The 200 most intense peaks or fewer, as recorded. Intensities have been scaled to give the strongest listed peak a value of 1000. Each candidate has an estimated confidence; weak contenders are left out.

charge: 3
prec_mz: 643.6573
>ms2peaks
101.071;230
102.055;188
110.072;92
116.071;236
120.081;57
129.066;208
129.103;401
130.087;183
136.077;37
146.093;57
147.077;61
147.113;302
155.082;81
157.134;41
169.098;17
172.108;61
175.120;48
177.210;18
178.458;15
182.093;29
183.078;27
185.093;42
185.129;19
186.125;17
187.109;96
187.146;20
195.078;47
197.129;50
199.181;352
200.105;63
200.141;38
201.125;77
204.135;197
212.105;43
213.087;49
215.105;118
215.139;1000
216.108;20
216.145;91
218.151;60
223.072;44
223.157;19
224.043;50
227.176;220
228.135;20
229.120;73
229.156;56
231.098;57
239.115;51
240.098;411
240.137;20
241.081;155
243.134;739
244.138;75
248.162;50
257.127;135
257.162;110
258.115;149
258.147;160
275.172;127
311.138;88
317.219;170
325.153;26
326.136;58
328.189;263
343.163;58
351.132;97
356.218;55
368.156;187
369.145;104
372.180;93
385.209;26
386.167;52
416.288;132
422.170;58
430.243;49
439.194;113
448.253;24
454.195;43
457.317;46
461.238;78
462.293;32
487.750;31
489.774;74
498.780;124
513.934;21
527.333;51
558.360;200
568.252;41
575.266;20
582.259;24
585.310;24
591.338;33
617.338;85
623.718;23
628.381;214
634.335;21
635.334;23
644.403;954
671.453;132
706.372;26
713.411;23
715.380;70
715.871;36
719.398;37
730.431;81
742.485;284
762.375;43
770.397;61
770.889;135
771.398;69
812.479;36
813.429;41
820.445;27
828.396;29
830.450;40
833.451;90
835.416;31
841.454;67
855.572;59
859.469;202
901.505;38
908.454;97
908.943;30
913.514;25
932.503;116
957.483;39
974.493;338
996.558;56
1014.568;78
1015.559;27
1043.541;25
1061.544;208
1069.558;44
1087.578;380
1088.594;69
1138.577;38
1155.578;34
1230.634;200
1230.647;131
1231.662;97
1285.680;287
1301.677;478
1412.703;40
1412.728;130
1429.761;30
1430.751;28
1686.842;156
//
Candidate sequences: {"IEEQQAE[Methyl]LDEIRGEQK": "90%"}
Modifications: methylation on E7 | Cleavages seen: 14 of 15 | Order not fixed by the main ion series: G13-E14
Peak labels: 101.071 = Q immonium, 102.055 = E immonium, 129.103 = y1-H2O, 130.087 = y1-NH3, 147.113 = y1, 215.139 = a2, 216.145 = a2 iso1, 243.134 = b2, 244.138 = b2 iso1, 257.162 = y2-H2O, 258.147 = y2-NH3, 275.172 = y2, 325.153 = int(QAE[Methyl]-H2O), 328.189 = int(AE[Methyl]L), 343.163 = int(QAE[Methyl]), 368.156 = int(EQQ-H2O), 372.180 = b3, 386.167 = int(EQQ), 430.243 = y7(2+), 461.238 = y4, 487.750 = y8(2+), 617.338 = y5, 706.372 = y12-H2O(2+), 713.411 = y6-NH3, 715.380 = y12(2+), 730.431 = y6, 770.397 = y13-H2O(2+), 770.889 = y13-NH3(2+), 835.416 = y14-NH3(2+), 841.454 = y7-H2O, 859.469 = y7, 908.454 = y15(2+), 957.483 = y8-NH3, 974.493 = y8, 1069.558 = y9-H2O, 1087.578 = y9, 1230.634 = y10, 1301.677 = y11, 1412.703 = y12-NH3, 1429.761 = y12, 1686.842 = y14

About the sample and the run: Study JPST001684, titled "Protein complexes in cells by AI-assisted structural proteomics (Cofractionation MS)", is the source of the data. Material from Bacillus subtilis subsp. subtilis str. 168 was analysed. Recorded for this sample: strain: 168. Proteins were proteolysed with trypsin. The experiment used Q Exactive as its mass spectrometer.